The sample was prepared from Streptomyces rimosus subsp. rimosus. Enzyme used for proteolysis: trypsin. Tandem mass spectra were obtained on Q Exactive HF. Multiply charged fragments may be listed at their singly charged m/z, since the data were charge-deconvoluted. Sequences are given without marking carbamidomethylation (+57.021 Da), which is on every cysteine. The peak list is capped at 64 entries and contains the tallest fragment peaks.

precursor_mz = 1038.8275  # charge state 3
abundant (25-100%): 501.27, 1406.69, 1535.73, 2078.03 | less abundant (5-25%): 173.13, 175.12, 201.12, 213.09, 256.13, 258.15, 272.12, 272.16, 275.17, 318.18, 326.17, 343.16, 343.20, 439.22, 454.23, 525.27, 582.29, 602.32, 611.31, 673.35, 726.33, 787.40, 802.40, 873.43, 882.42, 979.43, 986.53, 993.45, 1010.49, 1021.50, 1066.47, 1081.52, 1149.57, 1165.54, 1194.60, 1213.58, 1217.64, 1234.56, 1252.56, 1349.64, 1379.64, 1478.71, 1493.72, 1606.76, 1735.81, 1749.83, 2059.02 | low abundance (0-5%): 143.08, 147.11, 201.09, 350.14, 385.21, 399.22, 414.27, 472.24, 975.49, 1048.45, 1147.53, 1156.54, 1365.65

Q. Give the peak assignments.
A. 147.11 is y1 | 439.22 is y3 | 611.31 is y5 | 726.33 is y6 | 882.42 is y8 | 1010.49 is y9 | 1081.52 is y10 | 1194.60 is y11 | 1406.69 is y13 | 1749.83 is y17 | 979.43 is b10 | 1066.47 is b11 | 1165.54 is b12 | 1252.56 is b13 | 1365.65 is b14 | 1493.72 is b16 | 258.15 is y2-H2O | 993.45 is y9-NH3 | 1048.45 is b11-H2O | 1147.53 is b12-H2O | 1234.56 is b13-H2O | 272.12 is int. GVD | 326.17 is int. PDI | 343.20 is int. GVSV | 582.29 is int. PDIAQG

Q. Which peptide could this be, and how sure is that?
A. KGFDGASCGVSVSIGAQSPDIAQGVDTAYEK
Confidence in the match: confident, 99%